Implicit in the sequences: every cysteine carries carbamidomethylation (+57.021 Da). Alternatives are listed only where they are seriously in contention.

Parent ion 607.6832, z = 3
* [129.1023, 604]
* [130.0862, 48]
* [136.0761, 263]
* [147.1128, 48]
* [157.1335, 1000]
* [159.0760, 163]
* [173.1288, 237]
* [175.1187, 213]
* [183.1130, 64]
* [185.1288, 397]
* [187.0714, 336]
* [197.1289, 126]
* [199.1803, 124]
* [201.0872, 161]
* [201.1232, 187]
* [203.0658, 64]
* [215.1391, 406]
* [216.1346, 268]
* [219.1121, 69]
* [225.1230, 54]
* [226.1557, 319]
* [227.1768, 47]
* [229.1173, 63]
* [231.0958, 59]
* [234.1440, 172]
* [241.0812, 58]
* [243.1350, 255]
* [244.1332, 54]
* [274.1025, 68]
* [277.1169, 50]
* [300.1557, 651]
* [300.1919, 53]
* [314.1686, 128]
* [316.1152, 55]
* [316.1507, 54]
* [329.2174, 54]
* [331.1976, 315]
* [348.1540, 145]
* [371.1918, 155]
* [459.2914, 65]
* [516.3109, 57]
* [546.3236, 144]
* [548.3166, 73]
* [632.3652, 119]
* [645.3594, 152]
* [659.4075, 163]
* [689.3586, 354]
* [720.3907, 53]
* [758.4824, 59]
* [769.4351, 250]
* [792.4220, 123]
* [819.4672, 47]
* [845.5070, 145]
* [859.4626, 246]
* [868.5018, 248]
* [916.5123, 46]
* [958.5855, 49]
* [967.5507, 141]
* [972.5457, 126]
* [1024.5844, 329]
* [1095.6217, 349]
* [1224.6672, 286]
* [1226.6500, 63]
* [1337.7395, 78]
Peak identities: y1 = 147.1128 | y2 = 234.1440 | y5 = 632.3652 | y6 = 769.4351 | y7 = 868.5018 | y8 = 967.5507 | y9 = 1024.5844 | y10 = 1095.6217 | y10²⁺ = 548.3166 | y11 = 1224.6672 | y12 = 1337.7395 | b2 = 185.1288 | b3 = 300.1557 | b4 = 371.1918 | y1-H2O = 129.1023 | y1-NH3 = 130.0862 | y2-H2O = 216.1346 | a2 = 157.1335 | internal DA-CO = 159.0760 | internal DA = 187.0714 | internal LL-CO = 199.1803 | internal EA = 201.0872 | internal LD-CO = 201.1232 | internal LE-CO = 215.1391 | internal LE-H2O = 225.1230 | internal LL = 227.1768 | internal LD = 229.1173 | internal LE = 243.1350 | internal LEA = 314.1686
Possible peptides: {"ALDALLEAGVVHRLESK": "very likely, 90%"}
Molecular formula: C80H137N23O25 | Theoretical neutral mass: 1820.0156 Da | Precursor mass error: +6.7 ppm | Bond coverage: 13 of 16 | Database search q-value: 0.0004 | Order not fixed by the main ion series: A1-L2, R13-E15

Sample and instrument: Taxonomy: Hyphomicrobium sp. MC8b. Conditions of this sample: strain: MC8b; material: cells; medium: mineral minimal medium; time: exponential phase; genome: PRJEB40967. Digest: trypsin. Note that the instrument was Q Exactive HF.